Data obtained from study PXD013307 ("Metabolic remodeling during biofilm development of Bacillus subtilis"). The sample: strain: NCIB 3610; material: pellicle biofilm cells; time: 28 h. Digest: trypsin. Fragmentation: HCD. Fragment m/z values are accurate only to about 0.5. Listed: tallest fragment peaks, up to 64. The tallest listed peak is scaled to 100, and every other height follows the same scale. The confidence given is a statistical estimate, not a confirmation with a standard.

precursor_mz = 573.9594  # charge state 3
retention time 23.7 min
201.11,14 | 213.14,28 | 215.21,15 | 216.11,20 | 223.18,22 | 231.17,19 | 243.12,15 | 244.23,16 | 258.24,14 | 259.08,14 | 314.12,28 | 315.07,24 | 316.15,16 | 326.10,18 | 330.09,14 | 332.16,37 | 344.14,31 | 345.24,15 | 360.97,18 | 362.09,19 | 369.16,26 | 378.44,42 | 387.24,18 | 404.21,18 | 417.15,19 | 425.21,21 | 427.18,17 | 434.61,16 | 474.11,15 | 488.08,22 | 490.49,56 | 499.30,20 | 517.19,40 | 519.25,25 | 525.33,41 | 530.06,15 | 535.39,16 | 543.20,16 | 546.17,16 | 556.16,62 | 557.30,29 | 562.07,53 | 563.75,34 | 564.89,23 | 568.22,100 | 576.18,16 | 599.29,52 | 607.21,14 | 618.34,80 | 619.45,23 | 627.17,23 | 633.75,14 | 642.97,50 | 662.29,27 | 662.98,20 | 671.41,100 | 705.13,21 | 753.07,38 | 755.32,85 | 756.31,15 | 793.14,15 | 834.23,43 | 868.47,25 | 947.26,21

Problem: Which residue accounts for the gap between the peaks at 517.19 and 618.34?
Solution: The difference is 101.15, which corresponds to threonine (T), residue mass 101.05.

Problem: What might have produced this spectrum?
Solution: QSYGSAEEIHTITRK - confident

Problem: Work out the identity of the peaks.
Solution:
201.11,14 [n/a] | 213.14,28 [n/a] | 215.21,15 [n/a] | 216.11,20 [b2] | 223.18,22 [n/a] | 231.17,19 [n/a] | 243.12,15 [n/a] | 244.23,16 [n/a] | 258.24,14 [n/a] | 259.08,14 [n/a] | 314.12,28 [n/a] | 315.07,24 [n/a] | 316.15,16 [n/a] | 326.10,18 [n/a] | 330.09,14 [n/a] | 332.16,37 [n/a] | 344.14,31 [n/a] | 345.24,15 [n/a] | 360.97,18 [n/a] | 362.09,19 [b7²⁺ or b3-NH3] | 369.16,26 [n/a] | 378.44,42 [y6²⁺] | 387.24,18 [n/a] | 404.21,18 [y3] | 417.15,19 [n/a] | 425.21,21 [n/a] | 427.18,17 [n/a] | 434.61,16 [y7²⁺] | 474.11,15 [n/a] | 488.08,22 [n/a] | 490.49,56 [n/a] | 499.30,20 [y8²⁺ or y4-H2O] | 517.19,40 [y4] | 519.25,25 [n/a] | 525.33,41 [n/a] | 530.06,15 [n/a] | 535.39,16 [n/a] | 543.20,16 [n/a] | 546.17,16 [n/a] | 556.16,62 [n/a] | 557.30,29 [n/a] | 562.07,53 [n/a] | 563.75,34 [y9²⁺] | 564.89,23 [n/a] | 568.22,100 [prec-H2O³⁺] | 576.18,16 [b6-H2O] | 599.29,52 [y10²⁺] | 607.21,14 [n/a] | 618.34,80 [y5] | 619.45,23 [y5+i] | 627.17,23 [n/a] | 633.75,14 [n/a] | 642.97,50 [y11²⁺] | 662.29,27 [n/a] | 662.98,20 [n/a] | 671.41,100 [y12²⁺] | 705.13,21 [n/a] | 753.07,38 [y13²⁺] | 755.32,85 [y6] | 756.31,15 [y6+i] | 793.14,15 [n/a] | 834.23,43 [n/a] | 868.47,25 [y7] | 947.26,21 [n/a]

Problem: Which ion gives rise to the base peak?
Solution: m/z 568.22 is due to prec-H2O³⁺, that is, the whole peptide after loss of water.

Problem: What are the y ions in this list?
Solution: y3, y4, y5, y6, y7, y9, y10, y11, y12 and y13.

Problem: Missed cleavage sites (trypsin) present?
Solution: Missed sites: 1, after R14.